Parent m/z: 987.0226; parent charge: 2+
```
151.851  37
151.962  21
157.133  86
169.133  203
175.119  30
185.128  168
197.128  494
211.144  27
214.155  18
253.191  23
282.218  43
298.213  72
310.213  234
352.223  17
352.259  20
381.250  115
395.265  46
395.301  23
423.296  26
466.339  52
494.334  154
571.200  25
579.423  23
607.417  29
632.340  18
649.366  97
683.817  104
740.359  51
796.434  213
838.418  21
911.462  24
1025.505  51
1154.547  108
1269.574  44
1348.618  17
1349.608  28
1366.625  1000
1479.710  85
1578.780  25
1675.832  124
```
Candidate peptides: {"ALLPVIPDENDFPYTIR": 0.99}
Formula: C92H141N21O27
Theoretical neutral mass: 1972.0306 Da
Precursor error: +0.0 ppm
Share of listed intensity explained: 92%
Bond coverage: 12 of 16
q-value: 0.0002
Neutral mass: 1972.031 Da
Assigned peaks:
- 175.119: y1
- 649.366: y5
- 796.434: y6
- 911.462: y7
- 1025.505: y8
- 1154.547: y9
- 1269.574: y10
- 1366.625: y11
- 683.817: y11++
- 1479.710: y12
- 740.359: y12++
- 1578.780: y13
- 1675.832: y14
- 838.418: y14++
- 185.128: b2
- 298.213: b3
- 395.265: b4
- 494.334: b5
- 607.417: b6
- 632.340: y5-NH3
- 1348.618: y11-H2O
- 1349.608: y11-NH3
- 157.133: a2
- 466.339: a5
- 579.423: a6
- 169.133: internal PV-CO
- 197.128: internal PV
- 211.144: internal LP
- 310.213: internal LPV
- 423.296: internal LLPV
- 571.200: internal PDEND

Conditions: The peptides result from digestion with trypsin. Acquisition: HCD on Orbitrap Exploris 480.